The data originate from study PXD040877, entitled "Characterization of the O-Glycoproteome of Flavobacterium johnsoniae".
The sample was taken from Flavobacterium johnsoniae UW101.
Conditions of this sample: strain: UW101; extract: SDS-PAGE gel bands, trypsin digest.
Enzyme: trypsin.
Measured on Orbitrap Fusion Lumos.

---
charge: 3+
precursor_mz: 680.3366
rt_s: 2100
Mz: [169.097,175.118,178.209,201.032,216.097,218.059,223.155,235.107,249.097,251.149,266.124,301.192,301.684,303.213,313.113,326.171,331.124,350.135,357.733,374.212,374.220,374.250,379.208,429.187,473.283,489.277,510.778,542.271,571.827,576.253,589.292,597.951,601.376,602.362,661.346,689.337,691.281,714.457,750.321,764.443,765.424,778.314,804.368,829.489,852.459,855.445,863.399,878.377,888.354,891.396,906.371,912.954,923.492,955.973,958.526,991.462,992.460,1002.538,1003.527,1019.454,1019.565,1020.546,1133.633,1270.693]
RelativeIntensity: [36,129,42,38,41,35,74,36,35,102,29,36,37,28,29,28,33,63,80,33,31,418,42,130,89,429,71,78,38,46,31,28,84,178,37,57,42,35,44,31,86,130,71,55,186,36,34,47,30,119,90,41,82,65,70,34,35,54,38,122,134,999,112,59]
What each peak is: 169.097 -> internal-PA, 175.118 -> y1, 216.097 -> b3, 223.155 -> internal-HI-CO, 251.149 -> internal-HI, 266.124 -> internal-QH, 301.684 -> y5^2, 303.213 -> y2, 313.113 -> b4-H2O, 331.124 -> b4, 350.135 -> internal-SDF, 374.250 -> y3, 379.208 -> internal-QHI, 429.187 -> internal-YQH, 489.277 -> y4, 510.778 -> y9^2, 542.271 -> internal-YQHI, 576.253 -> internal-FYQH, 602.362 -> y5, 765.424 -> y6, 852.459 -> y7, 878.377 -> a8, 888.354 -> b8-H2O, 906.371 -> b8, 923.492 -> y8, 955.973 -> y16^2, 991.462 -> a9, 992.460 -> a9 13C, 1002.538 -> y9-H2O, 1003.527 -> y9-NH3, 1019.454 -> b9, 1020.546 -> y9, 1133.633 -> y10, 1270.693 -> y11
Sequence: GASDFYQHIPASYLN[Deamidated]AKR
Posterior probability: 99%
PTMs: deamidation on N15
Calculated mass: 2037.9908 Da
Error: -1.4 ppm
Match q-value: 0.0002
Precursor neutral mass: 2037.988 Da
Residues the ladder does not order: G1-A2, F5-Q7